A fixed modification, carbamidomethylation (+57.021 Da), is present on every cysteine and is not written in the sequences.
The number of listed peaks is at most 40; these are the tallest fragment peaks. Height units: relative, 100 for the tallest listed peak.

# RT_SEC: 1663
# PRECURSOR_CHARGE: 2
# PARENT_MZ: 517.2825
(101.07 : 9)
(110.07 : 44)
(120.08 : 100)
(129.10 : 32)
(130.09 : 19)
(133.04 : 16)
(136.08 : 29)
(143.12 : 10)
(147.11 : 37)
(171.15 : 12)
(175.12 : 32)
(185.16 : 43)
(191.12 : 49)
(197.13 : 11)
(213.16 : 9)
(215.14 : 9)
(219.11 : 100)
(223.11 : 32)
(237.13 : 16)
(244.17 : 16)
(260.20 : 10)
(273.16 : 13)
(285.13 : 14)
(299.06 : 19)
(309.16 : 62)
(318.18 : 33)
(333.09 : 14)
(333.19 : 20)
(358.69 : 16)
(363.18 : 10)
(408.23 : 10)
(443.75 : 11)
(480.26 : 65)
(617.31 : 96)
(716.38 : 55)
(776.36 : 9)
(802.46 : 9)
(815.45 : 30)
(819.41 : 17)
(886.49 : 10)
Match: FAVVHFASR - 0.99
Mods: none; Chemical formula: C49H72N14O11; Precursor mass error: -0.1 ppm; Explained intensity: 67%; Order taken from the database: A7-S8
Fragment matches: 110.07: immonium H | 120.08: immonium F | 175.12: y_1 | 191.12: a_2 | 219.11: b_2 | 237.13: internal VH | 285.13: internal HF | 309.16: y_5^2 | 318.18: b_3 | 333.19: y_3 | 358.69: y_6^2 | 408.23: y_7^2 | 443.75: y_8^2 | 480.26: y_4 | 617.31: y_5 | 716.38: y_6 | 815.45: y_7 | 886.49: y_8

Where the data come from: Sample source (organism): Homo sapiens. Experimental condition: run type: fraction series; strain: MHCC97H; material: cells; health: hepatocellular carcinoma; method: Q Exactive, data-dependent LC-MS/MS. Frag. method: HCD.